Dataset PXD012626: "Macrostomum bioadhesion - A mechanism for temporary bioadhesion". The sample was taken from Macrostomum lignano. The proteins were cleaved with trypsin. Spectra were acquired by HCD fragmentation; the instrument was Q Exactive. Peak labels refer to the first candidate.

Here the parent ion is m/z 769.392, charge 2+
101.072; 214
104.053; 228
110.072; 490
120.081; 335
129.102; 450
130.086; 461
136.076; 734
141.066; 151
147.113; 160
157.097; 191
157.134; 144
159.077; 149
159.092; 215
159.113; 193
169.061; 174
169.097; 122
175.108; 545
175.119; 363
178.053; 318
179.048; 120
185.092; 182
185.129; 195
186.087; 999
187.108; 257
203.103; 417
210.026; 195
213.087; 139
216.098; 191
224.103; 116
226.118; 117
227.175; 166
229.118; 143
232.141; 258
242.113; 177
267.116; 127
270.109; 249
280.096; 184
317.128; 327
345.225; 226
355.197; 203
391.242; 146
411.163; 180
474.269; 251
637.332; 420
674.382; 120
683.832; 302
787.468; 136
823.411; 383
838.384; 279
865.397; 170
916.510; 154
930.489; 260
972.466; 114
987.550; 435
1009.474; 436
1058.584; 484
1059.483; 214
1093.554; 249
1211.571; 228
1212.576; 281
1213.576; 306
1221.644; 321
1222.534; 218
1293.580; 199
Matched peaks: -
Best candidate: no peptide assigned